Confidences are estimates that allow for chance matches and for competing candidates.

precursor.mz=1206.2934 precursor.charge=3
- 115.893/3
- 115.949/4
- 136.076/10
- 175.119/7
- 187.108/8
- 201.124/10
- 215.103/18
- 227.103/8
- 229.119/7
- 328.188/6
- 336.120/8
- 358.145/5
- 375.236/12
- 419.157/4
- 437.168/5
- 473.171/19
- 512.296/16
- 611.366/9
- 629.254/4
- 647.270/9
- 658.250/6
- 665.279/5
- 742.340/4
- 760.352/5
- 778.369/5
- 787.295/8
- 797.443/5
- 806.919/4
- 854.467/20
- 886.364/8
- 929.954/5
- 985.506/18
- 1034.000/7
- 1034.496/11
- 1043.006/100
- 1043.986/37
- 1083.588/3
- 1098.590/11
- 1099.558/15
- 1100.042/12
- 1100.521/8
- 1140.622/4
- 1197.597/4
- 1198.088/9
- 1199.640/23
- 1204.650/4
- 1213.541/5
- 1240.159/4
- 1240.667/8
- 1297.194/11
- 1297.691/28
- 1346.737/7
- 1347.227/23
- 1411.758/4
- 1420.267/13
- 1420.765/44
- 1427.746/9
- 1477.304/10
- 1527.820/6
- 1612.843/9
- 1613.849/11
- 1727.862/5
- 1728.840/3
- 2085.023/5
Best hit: EVYGDTIFVNAEINESLESELLKDLNMKFKK - 0.90
PTMs: none | Molecular formula: C162H258N38O53S | Precursor mass error: +5.6 ppm | Matched intensity: 22% | Bonds covered: 10 of 30 | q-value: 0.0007 | Protein: Tungsten containing formylmethanofuran dehydrogenase, subunit A (fwdA, Q6LXU8) | Species: Methanococcus maripaludis | Measured neutral mass: 3615.858 Da
Explained peaks:
m/z 136.076: Imm-Y
m/z 201.124: a2
m/z 229.119: b2
m/z 512.296: y8^2+
m/z 647.270: b6-18
m/z 665.279: b6
m/z 760.352: b7-18
m/z 778.369: b7
m/z 797.443: y13^2+
m/z 1083.588: y18^2+
m/z 1204.650: y20^2+
m/z 1240.159: y21^2+
m/z 1240.667: y21^2+ 13C
m/z 1297.194: y22^2+
m/z 1297.691: y22^2+ 13C
m/z 1346.737: y23^2+
m/z 1411.758: y24-17^2+
m/z 1420.267: y24^2+
Apparently also in the isolation window: DVIPEMDGQEVTLMGWVHSIR [z=2] - y1 175.119, b2 215.103, b3 328.188, y3 375.236, y5 611.366, y7 854.467, y10 1199.640, y14 1612.843, y15 1727.862

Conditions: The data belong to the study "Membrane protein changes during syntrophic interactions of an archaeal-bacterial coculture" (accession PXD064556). Organisms in this study: Nitratidesulfovibrio vulgaris str. Hildenborough and Methanococcus maripaludis S2. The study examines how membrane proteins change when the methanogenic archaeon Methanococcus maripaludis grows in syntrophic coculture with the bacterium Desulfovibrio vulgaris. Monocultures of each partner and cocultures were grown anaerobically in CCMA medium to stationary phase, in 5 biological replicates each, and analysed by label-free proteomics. Conditions of this sample: treatment: monoculture; material: whole cells; medium: CCMA medium, anaerobic, 37 °C; time: stationary phase. The protein sample was treated with trypsin for digestion. Mass spectrometer Orbitrap Exploris 480, fragmentation HCD.